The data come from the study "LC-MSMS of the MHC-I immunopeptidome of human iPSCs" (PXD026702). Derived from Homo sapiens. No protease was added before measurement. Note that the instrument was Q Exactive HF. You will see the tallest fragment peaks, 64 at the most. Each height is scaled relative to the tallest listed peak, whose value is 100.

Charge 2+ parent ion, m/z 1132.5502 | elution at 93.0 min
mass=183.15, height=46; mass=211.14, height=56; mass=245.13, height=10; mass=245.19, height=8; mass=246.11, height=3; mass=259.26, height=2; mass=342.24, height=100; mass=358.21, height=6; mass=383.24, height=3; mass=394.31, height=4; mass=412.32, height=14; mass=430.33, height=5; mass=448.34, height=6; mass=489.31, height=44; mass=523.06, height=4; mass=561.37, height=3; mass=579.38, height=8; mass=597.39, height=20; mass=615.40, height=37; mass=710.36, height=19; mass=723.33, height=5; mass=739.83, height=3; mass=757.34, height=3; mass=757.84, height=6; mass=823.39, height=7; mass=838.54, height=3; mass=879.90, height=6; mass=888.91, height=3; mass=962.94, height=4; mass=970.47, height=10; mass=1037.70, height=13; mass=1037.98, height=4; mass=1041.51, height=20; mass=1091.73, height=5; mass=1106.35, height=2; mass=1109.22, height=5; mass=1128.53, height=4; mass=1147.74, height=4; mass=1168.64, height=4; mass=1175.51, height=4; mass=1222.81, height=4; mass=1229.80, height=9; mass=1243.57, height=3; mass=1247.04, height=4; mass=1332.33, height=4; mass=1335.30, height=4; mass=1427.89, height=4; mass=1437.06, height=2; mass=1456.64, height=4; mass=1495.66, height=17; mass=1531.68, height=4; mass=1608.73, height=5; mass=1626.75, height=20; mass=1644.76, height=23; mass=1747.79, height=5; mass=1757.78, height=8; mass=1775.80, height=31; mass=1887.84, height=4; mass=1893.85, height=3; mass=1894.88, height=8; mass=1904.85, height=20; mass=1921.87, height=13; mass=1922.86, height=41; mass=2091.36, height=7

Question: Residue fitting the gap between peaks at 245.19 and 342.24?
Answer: A gap of 97.05 fits proline (P), residue mass 97.05.

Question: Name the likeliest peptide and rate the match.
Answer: SGPRTPNPYASDNSSLMFPIL (prob. 0.99)

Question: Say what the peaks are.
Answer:
- 342.24: y3
- 211.14: int. PI
- 183.15: int. PI-CO
- 489.31: y4
- 1922.86: b18
- 1775.80: b17
- 1644.76: b16
- 1904.85: b18-H2O
- 1041.51: b10
- 1626.75: b16-H2O
- 710.36: b7
- 245.13: int. LM
- 970.47: b9
- 245.19: y2
- 1894.88: a18
- 1757.78: b17-H2O
- 358.21: int. FPI
- 757.84: b15-NH3++
- 879.90: b17-NH3++
- 1531.68: b15
- 1243.57: b12
- 757.34: b15-H2O++

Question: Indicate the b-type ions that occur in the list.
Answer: b7, b9, b10, b12, b15, b16, b17 and b18.